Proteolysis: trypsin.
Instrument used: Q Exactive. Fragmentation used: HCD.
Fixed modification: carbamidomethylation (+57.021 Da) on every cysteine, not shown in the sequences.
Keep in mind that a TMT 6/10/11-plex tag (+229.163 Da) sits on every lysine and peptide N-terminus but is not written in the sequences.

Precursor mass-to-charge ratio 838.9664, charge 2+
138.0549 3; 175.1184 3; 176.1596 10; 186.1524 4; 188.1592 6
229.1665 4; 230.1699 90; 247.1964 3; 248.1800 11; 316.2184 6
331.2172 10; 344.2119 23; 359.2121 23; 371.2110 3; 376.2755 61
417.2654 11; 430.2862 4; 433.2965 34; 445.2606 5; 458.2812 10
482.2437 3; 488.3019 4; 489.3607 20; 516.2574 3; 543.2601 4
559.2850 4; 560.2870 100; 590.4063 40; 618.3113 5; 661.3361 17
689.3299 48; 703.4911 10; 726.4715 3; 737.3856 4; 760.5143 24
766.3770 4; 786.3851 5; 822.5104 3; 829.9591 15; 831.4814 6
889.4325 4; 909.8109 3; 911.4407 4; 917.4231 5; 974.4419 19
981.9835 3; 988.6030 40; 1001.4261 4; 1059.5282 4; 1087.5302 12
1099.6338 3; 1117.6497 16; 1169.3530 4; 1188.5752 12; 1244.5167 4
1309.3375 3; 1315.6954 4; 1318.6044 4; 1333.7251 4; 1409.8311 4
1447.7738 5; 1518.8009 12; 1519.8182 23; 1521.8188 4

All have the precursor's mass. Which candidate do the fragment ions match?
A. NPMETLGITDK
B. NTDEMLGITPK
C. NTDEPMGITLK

Best fit: C
Matched b and y ions by option: 3 for A, 8 for B and 17 for C.

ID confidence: 99%
Assignments: 230.1699 tag ion, 316.2184 a1, 344.2119 b1, 376.2755 y1, 417.2654 a2, 445.2606 b2, 489.3607 y2, 543.2601 b3-NH3, 560.2870 b3, 590.4063 y3, 661.3361 a4, 689.3299 b4, 703.4911 y4, 760.5143 y5, 786.3851 b5, 829.9591 precursor-H2O²⁺, 889.4325 a6, 917.4231 b6, 974.4419 b7, 988.6030 y7, 1059.5282 a8, 1087.5302 b8, 1099.6338 y8-H2O, 1117.6497 y8, 1188.5752 b9, 1333.7251 y10